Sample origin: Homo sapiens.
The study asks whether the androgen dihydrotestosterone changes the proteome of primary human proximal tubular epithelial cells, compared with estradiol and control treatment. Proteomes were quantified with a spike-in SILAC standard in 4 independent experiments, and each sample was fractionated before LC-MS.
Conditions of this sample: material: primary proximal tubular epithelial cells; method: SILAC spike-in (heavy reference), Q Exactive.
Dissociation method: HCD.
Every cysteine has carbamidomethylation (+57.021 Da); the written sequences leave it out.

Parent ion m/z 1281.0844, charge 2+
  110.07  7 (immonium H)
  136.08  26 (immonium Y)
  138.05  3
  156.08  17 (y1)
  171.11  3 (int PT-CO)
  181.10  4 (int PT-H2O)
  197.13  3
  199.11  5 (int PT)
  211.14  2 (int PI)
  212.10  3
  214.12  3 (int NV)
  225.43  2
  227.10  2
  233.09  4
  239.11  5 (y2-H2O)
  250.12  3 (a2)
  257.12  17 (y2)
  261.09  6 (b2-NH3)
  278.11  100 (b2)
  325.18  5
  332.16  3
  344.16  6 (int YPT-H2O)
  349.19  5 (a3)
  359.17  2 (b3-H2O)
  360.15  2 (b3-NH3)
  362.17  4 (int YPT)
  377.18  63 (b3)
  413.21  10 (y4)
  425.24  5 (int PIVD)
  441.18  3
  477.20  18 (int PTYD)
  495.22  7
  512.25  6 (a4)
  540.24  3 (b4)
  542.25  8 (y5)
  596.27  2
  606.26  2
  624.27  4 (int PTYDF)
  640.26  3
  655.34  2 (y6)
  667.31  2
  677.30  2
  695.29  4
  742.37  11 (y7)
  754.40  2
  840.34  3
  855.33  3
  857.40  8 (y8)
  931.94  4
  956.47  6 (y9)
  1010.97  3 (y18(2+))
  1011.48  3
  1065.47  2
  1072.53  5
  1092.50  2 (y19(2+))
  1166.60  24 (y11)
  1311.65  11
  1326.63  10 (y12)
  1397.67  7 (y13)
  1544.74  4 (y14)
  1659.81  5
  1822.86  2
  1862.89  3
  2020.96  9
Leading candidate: YNVYPTYDFACPIVDSIEGVTH isolated at M+1
Match confidence: fairly high, 90%
Modifications: only the fixed ones | Theoretical neutral mass: 2559.1628 Da | Intensity explained: 80% | Organism: Homo sapiens